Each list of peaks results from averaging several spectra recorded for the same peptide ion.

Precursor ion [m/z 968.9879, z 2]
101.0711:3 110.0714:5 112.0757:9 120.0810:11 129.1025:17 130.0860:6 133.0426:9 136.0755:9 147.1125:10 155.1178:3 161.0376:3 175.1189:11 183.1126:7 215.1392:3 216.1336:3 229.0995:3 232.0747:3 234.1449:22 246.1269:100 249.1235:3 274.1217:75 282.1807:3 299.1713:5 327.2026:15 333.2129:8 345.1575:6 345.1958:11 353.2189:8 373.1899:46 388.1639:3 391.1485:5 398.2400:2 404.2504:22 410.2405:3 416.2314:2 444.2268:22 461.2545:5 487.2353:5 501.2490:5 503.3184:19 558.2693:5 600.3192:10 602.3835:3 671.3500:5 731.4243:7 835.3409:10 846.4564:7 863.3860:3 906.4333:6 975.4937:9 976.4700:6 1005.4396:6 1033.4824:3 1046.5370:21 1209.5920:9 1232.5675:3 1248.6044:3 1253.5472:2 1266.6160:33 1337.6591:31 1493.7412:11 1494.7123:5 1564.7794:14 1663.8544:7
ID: C(+57.02)IVAK(+27.99)AGYAEDEVVAVSK - secure, 99%
Modifications: carbamidomethylation on C1 and formylation on K5; Monoisotopic mass: 1935.9612 Da; Protein match: Autonomous glycyl radical cofactor (grcA, P68066); Protein's organism: Escherichia coli; Order not shown by the fragments: C1-I2
Ions assigned:
ion	m/z
y1	147.11
y2	234.14
y3	333.21
y4	404.25
y5	503.32
y6	602.38
y7	731.42
y8	846.46
y9	975.49
y10	1046.54
y11	1209.59
y12	1266.62
y13	1337.66
y14	1493.74
y15	1564.78
y16	1663.85
b2	274.12
b3	373.19
b4	444.23
b5	600.32
b6	671.35
y1-H2O	129.10
y1-NH3	130.09
y2-H2O	216.13
y12-H2O	1248.60
a1	133.04
a2	246.13
a3	345.20
a4	416.23
int. AK(+27.99)A	299.17
int. VAK(+27.99)	327.20
int. VAK(+27.99)A	398.24
Imm-Y	136.08

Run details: Taxonomy: Escherichia coli. Which fragmentation method? HCD.